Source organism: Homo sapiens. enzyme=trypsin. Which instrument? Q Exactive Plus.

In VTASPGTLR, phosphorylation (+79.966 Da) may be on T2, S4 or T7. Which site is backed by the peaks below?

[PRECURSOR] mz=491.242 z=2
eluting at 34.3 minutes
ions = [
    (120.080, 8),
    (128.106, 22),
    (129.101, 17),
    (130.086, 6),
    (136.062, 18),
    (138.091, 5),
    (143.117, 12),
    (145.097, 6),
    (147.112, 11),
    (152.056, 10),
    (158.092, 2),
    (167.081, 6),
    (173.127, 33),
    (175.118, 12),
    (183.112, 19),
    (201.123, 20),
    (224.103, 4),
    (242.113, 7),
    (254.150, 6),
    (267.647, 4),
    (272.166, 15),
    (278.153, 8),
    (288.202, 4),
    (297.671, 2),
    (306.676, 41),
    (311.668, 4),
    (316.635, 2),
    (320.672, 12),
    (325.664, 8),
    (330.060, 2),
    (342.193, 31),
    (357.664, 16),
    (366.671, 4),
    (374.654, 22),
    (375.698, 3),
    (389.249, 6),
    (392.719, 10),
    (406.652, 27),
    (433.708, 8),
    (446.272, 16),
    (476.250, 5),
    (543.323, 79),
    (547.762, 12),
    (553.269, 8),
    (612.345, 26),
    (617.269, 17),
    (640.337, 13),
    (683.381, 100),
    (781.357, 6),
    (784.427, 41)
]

Modification at S4 explains b2 at 201.123 and y7 at 781.357; modification at T2 does not. y3 at 389.249, y4 at 446.272 and y5 at 543.323 can be matched with the modification on S4, but not with it on T7. The position is S4, as in VTAS[Phospho]PGTLR.

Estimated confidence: 0.99
Peak identities: y1-NH3 = 158.092 | a2 = 173.127 | y1 = 175.118 | b2-H2O = 183.112 | b2 = 201.123 | b3-H2O = 254.150 | y2 = 288.202 | y6-H3PO4^2 = 306.676 | y7-H3PO4^2 = 342.193 | y3 = 389.249 | y8-H3PO4^2 = 392.719 | y4 = 446.272 | y5 = 543.323 | y6-H3PO4 = 612.345 | y7-H3PO4 = 683.381 | y7 = 781.357 | y8-H3PO4 = 784.427